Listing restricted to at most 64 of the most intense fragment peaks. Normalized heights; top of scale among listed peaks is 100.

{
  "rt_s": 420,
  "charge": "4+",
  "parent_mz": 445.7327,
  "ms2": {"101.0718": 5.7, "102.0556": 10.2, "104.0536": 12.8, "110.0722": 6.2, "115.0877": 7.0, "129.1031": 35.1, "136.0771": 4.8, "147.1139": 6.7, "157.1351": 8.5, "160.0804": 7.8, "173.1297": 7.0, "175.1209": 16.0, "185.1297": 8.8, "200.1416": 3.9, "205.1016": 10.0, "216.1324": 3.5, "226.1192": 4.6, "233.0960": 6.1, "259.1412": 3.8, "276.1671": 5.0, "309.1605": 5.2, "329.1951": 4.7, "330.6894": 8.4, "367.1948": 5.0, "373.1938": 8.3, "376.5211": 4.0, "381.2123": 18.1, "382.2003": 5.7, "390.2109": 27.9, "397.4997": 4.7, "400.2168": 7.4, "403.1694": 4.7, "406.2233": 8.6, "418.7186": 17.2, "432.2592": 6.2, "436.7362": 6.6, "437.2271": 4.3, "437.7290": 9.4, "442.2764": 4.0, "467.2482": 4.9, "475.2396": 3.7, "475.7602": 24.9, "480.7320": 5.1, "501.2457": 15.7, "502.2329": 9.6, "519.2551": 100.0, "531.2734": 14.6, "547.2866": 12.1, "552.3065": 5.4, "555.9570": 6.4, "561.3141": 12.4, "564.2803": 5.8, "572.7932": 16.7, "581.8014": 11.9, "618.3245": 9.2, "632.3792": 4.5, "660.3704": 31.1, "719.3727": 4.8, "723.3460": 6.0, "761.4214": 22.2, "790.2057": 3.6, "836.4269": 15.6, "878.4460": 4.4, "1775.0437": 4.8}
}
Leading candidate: LAKEAAHDPQTVENTR
Estimated probability: 0.99
Mods: none
Chemical formula: C74H122N24O27
Theoretical neutral mass: 1778.8911 Da
Precursor error: +5.9 ppm
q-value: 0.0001
Species: Acididesulfobacillus acetoxydans
Peak assignments:
- y1, 175.1209
- y2, 276.1671
- y3, 390.2109
- y4, 519.2551
- y5, 618.3245
- y6, 719.3727
- b2, 185.1297
- b4, 442.2764
- b8, 836.4269
- b8^2, 418.7186
- b9^2, 467.2482
- b10^2, 531.2734
- b11^2, 581.8014
- y2-NH3, 259.1412
- y4-H2O, 501.2457
- y4-NH3, 502.2329
- b11-H2O^2, 572.7932
- a2, 157.1351
- internal AK, 200.1416
- internal PQ, 226.1192
- immonium Q, 101.0718
- immonium E, 102.0556
- immonium H, 110.0722

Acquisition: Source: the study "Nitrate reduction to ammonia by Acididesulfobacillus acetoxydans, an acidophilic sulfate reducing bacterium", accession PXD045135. The analysed material came from Acididesulfobacillus acetoxydans. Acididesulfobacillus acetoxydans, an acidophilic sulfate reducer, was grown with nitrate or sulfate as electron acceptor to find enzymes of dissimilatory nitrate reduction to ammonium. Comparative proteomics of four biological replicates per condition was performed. The protein sample was treated with trypsin for digestion. The fragmentation method was HCD, and the measurements were made on Orbitrap Exploris 480.